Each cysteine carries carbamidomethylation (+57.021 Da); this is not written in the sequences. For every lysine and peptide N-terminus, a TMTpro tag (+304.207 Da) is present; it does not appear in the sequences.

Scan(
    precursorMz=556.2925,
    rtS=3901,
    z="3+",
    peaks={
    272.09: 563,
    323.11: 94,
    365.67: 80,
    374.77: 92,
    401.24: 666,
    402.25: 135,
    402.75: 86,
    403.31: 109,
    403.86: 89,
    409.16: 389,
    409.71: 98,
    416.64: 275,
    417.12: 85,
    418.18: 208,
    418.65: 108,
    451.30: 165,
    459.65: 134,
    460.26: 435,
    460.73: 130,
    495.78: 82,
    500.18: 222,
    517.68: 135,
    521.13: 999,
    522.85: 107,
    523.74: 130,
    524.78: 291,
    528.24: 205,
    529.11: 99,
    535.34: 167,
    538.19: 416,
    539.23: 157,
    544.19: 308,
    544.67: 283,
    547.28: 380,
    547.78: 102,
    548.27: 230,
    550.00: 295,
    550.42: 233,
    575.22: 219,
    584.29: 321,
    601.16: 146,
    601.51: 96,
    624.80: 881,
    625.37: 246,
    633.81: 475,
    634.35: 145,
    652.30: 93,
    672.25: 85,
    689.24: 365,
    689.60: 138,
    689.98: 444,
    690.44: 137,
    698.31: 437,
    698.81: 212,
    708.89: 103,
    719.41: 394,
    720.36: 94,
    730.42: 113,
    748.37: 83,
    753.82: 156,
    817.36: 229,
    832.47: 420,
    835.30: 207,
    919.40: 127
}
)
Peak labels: y(2) 272.09, y(3) 401.24, y(4) 500.18, y(6) 748.37, y(6)^2+ 374.77, y(7) 835.30, y(7)^2+ 418.18, b(4) 719.41, b(5) 832.47, b(6)^2+ 460.26, b(8)^2+ 584.29, b(9)^2+ 633.81, b(10)^2+ 698.31, b(9)-H2O^2+ 624.80, parent-H2O^3+ 550.42, y(3) 13C 402.25, b(4) 13C 720.36
Peptide candidates:
1) AIDDISM(ox)TVEPR - 0.99
Modified residues: oxidation on M7
Error: -0.7 ppm
Taxon: Streptomyces formicae

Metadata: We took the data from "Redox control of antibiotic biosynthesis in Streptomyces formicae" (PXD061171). Organism: Streptomyces formicae. Experimental condition: material: whole-cell biomass; medium: SFM agar; time: 5 days growth. Peptides were produced with trypsin as the protease. Measured on Orbitrap Eclipse (CID). Fragment masses are of low resolution, good to about 0.5 m/z.